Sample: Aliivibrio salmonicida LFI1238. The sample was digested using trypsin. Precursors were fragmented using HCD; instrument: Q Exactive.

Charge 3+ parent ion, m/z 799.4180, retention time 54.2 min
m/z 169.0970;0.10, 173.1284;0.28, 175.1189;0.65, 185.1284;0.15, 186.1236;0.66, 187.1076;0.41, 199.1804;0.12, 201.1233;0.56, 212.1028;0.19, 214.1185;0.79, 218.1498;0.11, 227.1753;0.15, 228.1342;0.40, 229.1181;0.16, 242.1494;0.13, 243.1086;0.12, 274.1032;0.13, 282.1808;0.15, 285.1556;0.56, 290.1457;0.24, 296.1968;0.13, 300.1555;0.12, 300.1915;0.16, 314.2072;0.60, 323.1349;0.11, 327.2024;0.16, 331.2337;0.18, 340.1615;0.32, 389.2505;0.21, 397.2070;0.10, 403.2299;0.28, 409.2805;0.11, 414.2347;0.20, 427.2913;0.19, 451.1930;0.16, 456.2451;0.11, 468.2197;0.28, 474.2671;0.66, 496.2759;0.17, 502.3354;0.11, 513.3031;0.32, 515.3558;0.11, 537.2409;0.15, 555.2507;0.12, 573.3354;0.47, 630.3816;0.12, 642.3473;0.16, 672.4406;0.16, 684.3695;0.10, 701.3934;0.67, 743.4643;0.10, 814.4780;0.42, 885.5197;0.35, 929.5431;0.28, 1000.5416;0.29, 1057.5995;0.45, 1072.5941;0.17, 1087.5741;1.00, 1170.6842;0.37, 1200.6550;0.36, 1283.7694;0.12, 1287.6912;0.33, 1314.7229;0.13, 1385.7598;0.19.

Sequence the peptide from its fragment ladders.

A neutral mass of 2395.232 Da follows from the precursor at m/z 799.4180 with charge 3+.

The y ladder begins at 19.018 (water plus a proton) and is read from the C-terminus:
y1 175.1189: +156.1011 = R
y2 290.1457: +115.0268 = D
y3 403.2299: +113.0842 = L/I
y4 474.2671: +71.0372 = A
y5 573.3354: +99.0683 = V
y6 701.3934: +128.0580 = Q
y7 814.4780: +113.0846 = L/I
y8 885.5197: +71.0417 = A
y9 1000.5416: +115.0219 = D
y10 1087.5741: +87.0325 = S
y11 1200.6550: +113.0809 = L/I
y12 1287.6912: +87.0362 = S
Subtract the last y ion from the whole peptide (MH+): 1108.55 = unidentified residues

In the b series, reading runs from the N-terminus and begins at a proton (1.007):
b2 187.1076: +186.1003 = maybe S + V; order not shown
b3 300.1915: +113.0839 = L/I
b4 414.2347: +114.0432 = N
b5 513.3031: +99.0684 = V
b6 642.3473: +129.0442 = E

Joining the ladders at b 642.3473 and y 1287.6912: 467.21 = unidentified residues

That gives (186.1003 Da)LNVE(467.21 Da)SLSDALQVALDR; these steps do not settle the rest. I and L are not distinguished.

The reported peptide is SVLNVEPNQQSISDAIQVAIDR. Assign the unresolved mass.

186.1003 = SV (calculated 186.100)
467.21 = PNQQ (calculated 467.213)
Its calculated mass is 2395.234 Da, and the precursor gives 2395.232.

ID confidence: high
Fragment ions: [(169.0970, "b2-H2O"), (175.1189, "y1"), (185.1284, "AI internal"), (186.1236, "NV-CO internal"), (187.1076, "b2"), (212.1028, "PN internal"), (214.1185, "NV internal"), (228.1342, "LN internal"), (229.1181, "VE internal"), (242.1494, "IQ internal"), (243.1086, "NQ internal"), (274.1032, "SDA internal"), (282.1808, "b3-H2O"), (290.1457, "y2"), (300.1555, "DAI internal"), (300.1915, "b3"), (327.2024, "VLN internal"), (340.1615, "PNQ internal"), (397.2070, "b4-NH3"), (403.2299, "y3"), (414.2347, "b4"), (456.2451, "LNVE internal"), (468.2197, "PNQQ internal"), (474.2671, "y4"), (496.2759, "b5-NH3"), (513.3031, "b5"), (555.2507, "PNQQS internal"), (573.3354, "y5"), (642.3473, "b6"), (684.3695, "y6-NH3"), (701.3934, "y6"), (814.4780, "y7"), (885.5197, "y8"), (1000.5416, "y9"), (1087.5741, "y10"), (1200.6550, "y11"), (1287.6912, "y12")]
Probably mixed in: SLLLLQEQGLITLR (2+), giving b2 201.1233, b3 314.2072, y3 389.2505, b4 427.2913, y4 502.3354, y6 672.4406, y8 929.5431, y9 1057.5995, y10 1170.6842, y11 1283.7694